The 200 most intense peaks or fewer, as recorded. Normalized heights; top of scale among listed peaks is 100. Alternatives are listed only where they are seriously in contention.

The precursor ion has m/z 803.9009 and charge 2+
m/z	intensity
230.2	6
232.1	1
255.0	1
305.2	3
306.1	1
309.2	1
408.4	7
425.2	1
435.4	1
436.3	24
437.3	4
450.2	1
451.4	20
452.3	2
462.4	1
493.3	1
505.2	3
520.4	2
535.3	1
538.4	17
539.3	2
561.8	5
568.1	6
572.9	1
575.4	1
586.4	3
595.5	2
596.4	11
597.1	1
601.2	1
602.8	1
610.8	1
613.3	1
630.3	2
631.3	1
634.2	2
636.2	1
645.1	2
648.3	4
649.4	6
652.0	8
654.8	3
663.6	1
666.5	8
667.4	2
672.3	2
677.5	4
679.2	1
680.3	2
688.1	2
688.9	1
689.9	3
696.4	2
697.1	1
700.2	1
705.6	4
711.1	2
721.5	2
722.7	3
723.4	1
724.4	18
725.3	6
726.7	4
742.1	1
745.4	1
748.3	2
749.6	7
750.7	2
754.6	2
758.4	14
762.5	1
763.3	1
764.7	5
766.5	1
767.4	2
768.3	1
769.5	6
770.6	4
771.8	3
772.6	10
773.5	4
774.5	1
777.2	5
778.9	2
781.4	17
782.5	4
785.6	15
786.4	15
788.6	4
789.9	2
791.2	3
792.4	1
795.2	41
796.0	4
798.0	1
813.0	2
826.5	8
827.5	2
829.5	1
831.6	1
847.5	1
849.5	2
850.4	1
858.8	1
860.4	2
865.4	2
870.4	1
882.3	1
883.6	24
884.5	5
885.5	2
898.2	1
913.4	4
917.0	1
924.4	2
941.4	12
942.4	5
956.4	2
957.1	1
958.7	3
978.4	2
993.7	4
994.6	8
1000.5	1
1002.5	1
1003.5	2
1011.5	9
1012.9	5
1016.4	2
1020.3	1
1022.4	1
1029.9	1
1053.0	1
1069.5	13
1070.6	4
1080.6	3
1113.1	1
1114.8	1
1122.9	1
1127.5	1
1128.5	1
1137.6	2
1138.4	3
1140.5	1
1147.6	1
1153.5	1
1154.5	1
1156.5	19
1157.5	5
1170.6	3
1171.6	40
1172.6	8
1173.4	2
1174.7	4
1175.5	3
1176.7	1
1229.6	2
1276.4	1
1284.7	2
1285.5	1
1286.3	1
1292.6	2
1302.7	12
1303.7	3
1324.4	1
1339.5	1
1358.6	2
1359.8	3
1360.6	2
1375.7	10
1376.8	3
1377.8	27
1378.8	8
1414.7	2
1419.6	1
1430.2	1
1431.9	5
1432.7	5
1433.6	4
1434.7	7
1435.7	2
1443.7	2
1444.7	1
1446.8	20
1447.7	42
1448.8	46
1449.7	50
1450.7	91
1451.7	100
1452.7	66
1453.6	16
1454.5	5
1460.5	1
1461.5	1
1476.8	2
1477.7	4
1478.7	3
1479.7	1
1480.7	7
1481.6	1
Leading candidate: (tmtpro)-MC(cam)QGC(cam)QSK(tmtpro)
Estimated confidence: 99%
Modifications: a TMTpro tag on the N-terminus, carbamidomethylation on C2, carbamidomethylation on C5 and a TMTpro tag on K8; Theoretical neutral mass: 1605.7922 Da; Matched intensity: 30%; Bonds covered: 7 of 7; From protein: Zinc finger protein 740 (ZNF740, Q8NDX6); Protein positions: 178-185; Species: Homo sapiens; Neutral mass: 1605.787 Da
Peak labels: 408.4 is a1 | 436.3 is b1 | 437.3 is b1 M+1 | 451.4 is y1 | 452.3 is y1 M+1 | 538.4 is y2 | 539.3 is y2 M+1 | 596.4 is b2 | 649.4 is y3-NH3 | 666.5 is y3 | 667.4 is y3 M+1 | 696.4 is a3 | 724.4 is b3 | 725.3 is b3 M+1 | 781.4 is b4 | 782.5 is b4 M+1 | 795.2 is precursor-H2O^2 | 826.5 is y4 | 827.5 is y4 M+1 | 883.6 is y5 | 884.5 is y5 M+1 | 913.4 is a5 | 924.4 is b5-NH3 | 941.4 is b5 | 942.4 is b5 M+1 | 993.7 is y6-H2O | 994.6 is y6-NH3 | 1011.5 is y6 | 1069.5 is b6 | 1070.6 is b6 M+1 | 1156.5 is b7 | 1157.5 is b7 M+1 | 1171.6 is y7 | 1172.6 is y7 M+1

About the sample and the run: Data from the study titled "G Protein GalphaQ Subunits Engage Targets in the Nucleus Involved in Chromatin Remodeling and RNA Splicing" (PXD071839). Sample from Homo sapiens. Recorded for this sample: strain: HEK293A; material: cells; extract: streptavidin pulldown of biotinylated proteins; multiplexed conditions: Galphaq(Q209L)-TurboID, Galphaq(wild type)-TurboID, TurboID-CaaX control. Digestion enzyme: trypsin. These are CID spectra acquired on Orbitrap Fusion. Expect fragment mass errors of up to 0.5 m/z.